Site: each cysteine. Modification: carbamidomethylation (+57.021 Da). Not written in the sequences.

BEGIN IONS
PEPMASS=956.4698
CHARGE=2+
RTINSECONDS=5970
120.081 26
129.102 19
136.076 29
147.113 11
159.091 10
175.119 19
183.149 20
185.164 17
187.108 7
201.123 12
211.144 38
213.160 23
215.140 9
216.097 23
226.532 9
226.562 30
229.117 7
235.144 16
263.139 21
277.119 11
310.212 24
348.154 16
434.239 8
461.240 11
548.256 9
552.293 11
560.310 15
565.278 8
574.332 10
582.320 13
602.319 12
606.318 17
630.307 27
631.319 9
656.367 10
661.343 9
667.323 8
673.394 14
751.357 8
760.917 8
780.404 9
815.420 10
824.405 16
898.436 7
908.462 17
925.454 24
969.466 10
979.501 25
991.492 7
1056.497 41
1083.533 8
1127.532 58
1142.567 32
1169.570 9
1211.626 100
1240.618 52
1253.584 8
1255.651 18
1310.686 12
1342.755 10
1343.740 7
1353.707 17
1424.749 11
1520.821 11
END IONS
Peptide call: TNLDEVASLAFWMTWK
Probability: 0.98
Molecular formula: C89H130N20O25S
Monoisotopic mass: 1910.9237 Da
Error: +0.7 ppm
Share of listed intensity explained: 21%
Backbone bonds with an ion: 9 of 15
Protein's organism: Fervidobacterium pennivorans
Neutral mass: 1910.925 Da
Cleavage: one end was not made by the enzyme
Residues whose order the peaks leave open: T1-N2, L3-V6, S8-L9, T14-W15
Labelled peaks:
147.113  y1
434.239  y3
565.278  y4
751.357  y5
898.436  y6
969.466  y7
1169.570  y9
1240.618  y10
216.097  b2
129.102  y1-H2O
548.256  y4-NH3
661.343  y11-H2O 2+
925.454  b9-H2O
120.081  F immonium
159.091  W immonium

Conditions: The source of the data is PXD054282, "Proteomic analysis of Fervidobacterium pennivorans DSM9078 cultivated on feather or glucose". Derived from Fervidobacterium pennivorans DSM 9078. The sample: strain: DSM 9078; genome: CP003260. For digestion, trypsin was used. MS/MS acquired on Orbitrap Exploris 480.